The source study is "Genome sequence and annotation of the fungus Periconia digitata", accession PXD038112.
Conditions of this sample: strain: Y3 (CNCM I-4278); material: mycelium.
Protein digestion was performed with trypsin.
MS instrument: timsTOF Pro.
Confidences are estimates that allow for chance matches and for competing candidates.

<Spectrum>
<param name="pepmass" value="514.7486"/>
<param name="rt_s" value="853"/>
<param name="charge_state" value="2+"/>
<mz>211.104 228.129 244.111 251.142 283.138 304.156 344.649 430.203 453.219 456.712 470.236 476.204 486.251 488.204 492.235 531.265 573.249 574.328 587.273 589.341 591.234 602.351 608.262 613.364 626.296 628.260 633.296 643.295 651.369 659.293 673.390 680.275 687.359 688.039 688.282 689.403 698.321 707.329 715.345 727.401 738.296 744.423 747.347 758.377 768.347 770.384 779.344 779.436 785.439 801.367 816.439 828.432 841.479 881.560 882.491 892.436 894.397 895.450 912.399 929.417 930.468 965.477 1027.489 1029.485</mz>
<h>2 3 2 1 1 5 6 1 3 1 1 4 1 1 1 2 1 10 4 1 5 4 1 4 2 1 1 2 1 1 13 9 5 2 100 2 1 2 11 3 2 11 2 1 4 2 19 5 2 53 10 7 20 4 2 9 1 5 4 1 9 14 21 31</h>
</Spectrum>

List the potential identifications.
- VQLPDGDER, very strong

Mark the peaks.
688.282 y(6)
801.367 y(7)
344.649 y(6) 2+
591.234 y(5)
304.156 y(2)
476.204 y(4)
912.399 y(8)-NH3
228.129 b(2)
707.329 b(7)-H2O
211.104 b(2)-NH3
456.712 y(8)-NH3 2+
929.417 y(8)

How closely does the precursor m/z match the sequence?
Calc. m/z 514.7540, error -10.5 ppm.

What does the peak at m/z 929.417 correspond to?
The peak at m/z 929.417 belongs to y(8), i.e. the last 8 residues (QLPDGDER), charge 1+.

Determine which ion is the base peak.
m/z 688.282 is identified as y(6), representing the last 6 residues (PDGDER), charge 1+.

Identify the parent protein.
Glutaredoxin domain-containing protein (PDIGIT_LOCUS1729, A0A9W4U6R7), residues 107 to 115.